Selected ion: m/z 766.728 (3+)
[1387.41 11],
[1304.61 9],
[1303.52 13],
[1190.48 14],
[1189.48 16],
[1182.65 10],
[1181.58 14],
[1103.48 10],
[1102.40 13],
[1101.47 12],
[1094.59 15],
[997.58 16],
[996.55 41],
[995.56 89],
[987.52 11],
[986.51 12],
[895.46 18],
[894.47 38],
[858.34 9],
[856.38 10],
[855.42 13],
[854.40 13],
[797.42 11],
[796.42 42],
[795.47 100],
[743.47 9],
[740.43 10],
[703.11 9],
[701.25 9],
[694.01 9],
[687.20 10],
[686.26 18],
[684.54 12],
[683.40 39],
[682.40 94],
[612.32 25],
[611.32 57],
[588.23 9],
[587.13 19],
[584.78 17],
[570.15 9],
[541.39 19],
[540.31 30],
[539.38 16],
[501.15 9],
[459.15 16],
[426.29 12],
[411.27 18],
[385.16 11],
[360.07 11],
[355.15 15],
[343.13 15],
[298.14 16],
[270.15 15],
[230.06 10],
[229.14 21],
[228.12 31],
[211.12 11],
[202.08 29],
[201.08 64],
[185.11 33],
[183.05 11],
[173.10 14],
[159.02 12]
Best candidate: VQDDEVGDGTTSVTVLAAELLR(+10) (almost certain)
Modified residues: a heavy SILAC label on R22; Theoretical neutral mass: 2297.1626 Da; Source protein: T-complex protein 1 subunit beta (CCT2, P78371); Residues: 90-111; Species: Homo sapiens
Peaks accounted for:
[1387.41 11] n/a,
[1304.61 9] b13 M+1,
[1303.52 13] b13,
[1190.48 14] n/a,
[1189.48 16] n/a,
[1182.65 10] y11 M+1,
[1181.58 14] y11,
[1103.48 10] n/a,
[1102.40 13] n/a,
[1101.47 12] n/a,
[1094.59 15] y10,
[997.58 16] n/a,
[996.55 41] y9 M+1,
[995.56 89] y9,
[987.52 11] n/a,
[986.51 12] n/a,
[895.46 18] y8 M+1,
[894.47 38] y8,
[858.34 9] b8,
[856.38 10] n/a,
[855.42 13] n/a,
[854.40 13] n/a,
[797.42 11] n/a,
[796.42 42] y7 M+1,
[795.47 100] y7,
[743.47 9] b15-H2O++ or b7,
[740.43 10] n/a,
[703.11 9] b14++,
[701.25 9] n/a,
[694.01 9] b14-H2O++,
[687.20 10] b6 M+1,
[686.26 18] b6,
[684.54 12] n/a,
[683.40 39] y6 M+1,
[682.40 94] y6,
[612.32 25] y5 M+1,
[611.32 57] y5,
[588.23 9] b5 M+1,
[587.13 19] b5,
[584.78 17] n/a,
[570.15 9] b5-NH3,
[541.39 19] n/a,
[540.31 30] y4,
[539.38 16] n/a,
[501.15 9] n/a,
[459.15 16] n/a,
[426.29 12] n/a,
[411.27 18] y3,
[385.16 11] n/a,
[360.07 11] n/a,
[355.15 15] n/a,
[343.13 15] b3,
[298.14 16] y2,
[270.15 15] n/a,
[230.06 10] n/a,
[229.14 21] n/a,
[228.12 31] b2,
[211.12 11] b2-NH3,
[202.08 29] n/a,
[201.08 64] n/a,
[185.11 33] y1,
[183.05 11] n/a,
[173.10 14] n/a,
[159.02 12] n/a

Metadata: Species sampled: Homo sapiens. The data come from Orbitrap Fusion. Fragment masses are of low resolution, good to about 0.5 m/z.